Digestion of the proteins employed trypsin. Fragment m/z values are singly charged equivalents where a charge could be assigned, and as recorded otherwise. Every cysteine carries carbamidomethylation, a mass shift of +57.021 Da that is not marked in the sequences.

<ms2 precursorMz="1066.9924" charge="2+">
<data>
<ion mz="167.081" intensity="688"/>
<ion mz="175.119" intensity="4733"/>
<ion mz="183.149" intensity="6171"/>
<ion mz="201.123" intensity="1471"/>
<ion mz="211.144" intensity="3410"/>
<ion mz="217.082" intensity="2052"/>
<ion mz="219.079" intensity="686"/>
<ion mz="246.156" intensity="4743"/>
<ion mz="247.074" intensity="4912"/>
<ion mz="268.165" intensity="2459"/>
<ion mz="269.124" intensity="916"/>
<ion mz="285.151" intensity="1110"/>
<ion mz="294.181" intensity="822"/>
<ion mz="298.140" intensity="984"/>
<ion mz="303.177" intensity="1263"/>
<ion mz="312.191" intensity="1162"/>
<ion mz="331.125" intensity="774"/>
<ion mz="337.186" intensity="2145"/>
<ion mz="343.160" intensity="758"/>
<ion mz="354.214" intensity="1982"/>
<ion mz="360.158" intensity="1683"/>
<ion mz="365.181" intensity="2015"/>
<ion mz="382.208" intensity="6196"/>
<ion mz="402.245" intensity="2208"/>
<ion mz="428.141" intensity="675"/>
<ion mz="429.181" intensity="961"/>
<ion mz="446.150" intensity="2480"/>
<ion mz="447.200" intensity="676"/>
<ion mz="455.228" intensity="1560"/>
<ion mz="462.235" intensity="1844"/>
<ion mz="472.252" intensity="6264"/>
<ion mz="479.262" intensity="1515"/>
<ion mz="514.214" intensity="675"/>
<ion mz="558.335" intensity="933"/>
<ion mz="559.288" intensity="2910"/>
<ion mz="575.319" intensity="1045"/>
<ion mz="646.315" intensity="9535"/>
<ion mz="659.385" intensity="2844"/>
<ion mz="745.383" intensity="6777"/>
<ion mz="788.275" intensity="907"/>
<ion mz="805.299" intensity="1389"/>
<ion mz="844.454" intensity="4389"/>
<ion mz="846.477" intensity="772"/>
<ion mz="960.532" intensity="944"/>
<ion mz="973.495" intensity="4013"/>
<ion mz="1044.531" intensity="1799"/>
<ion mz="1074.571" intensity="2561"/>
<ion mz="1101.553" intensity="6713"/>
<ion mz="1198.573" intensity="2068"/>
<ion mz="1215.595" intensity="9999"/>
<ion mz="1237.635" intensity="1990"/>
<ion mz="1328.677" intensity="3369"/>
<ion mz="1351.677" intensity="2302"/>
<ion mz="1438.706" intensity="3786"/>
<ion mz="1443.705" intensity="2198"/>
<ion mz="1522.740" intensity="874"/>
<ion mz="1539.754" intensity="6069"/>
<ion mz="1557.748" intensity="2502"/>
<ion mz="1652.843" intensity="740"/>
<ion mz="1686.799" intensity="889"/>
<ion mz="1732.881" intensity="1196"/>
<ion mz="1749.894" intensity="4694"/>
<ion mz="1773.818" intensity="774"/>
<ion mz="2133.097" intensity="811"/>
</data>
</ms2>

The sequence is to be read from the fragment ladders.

The precursor at m/z 1066.9924, charge 2+, has a neutral mass of 2131.970 Da.

In the y series, reading runs from the C-terminus and begins at water plus a proton (19.018):
y1 175.119: +156.101 = R
y2 246.156: +71.037 = A
y4 472.252: +226.096 = a mass that would fit E + P
y5 559.288: +87.036 = S
y6 646.315: +87.027 = S
y7 745.383: +99.068 = V
y8 844.454: +99.071 = V
y9 973.495: +129.041 = E
y10 1044.531: +71.036 = A
y11 1101.553: +57.022 = G
y12 1215.595: +114.042 = N
y13 1328.677: +113.082 = L/I
y14 1443.705: +115.028 = D
y15 1557.748: +114.043 = N
y16 1686.799: +129.051 = E
y17 1773.818: +87.019 = S
MH+ - last y ion: 359.16 = residues left unassigned

b ions, from the N-terminus, starting at a proton (1.007):
b2 247.074: +246.067 = a mass that would fit D + M
b3 360.158: +113.084 = L/I
b(n) 805.299: +445.141 = residues left unassigned

These singly charged ions give only part of the sequence: <246.067>LSENDLNGAEVVSS<226.096>AR. I and L are not distinguished.

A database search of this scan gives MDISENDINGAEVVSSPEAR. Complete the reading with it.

MD accounts for the 246.067 gap (calc. 246.067).
PE accounts for the 226.096 gap (calc. 226.095).
Its calculated mass is 2131.969 Da, and the precursor gives 2131.970.

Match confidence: 99%
Peaks accounted for:
- y1, 175.119
- int(IS), 201.123
- int(SE), 217.082
- a2, 219.079
- y2, 246.156
- b2, 247.074
- int(ING), 285.151
- int(PEA), 298.140
- int(SEN), 331.125
- int(NDI), 343.160
- b3, 360.158
- b4-18, 429.181
- int(SEND), 446.150
- y4-17, 455.228
- y4, 472.252
- y5, 559.288
- y6, 646.315
- y7, 745.383
- b7-17, 788.275
- b7, 805.299
- y8, 844.454
- y9, 973.495
- y10, 1044.531
- y11, 1101.553
- y12-17, 1198.573
- y12, 1215.595
- y13, 1328.677
- y14, 1443.705
- y15, 1557.748
- y16, 1686.799
- y17, 1773.818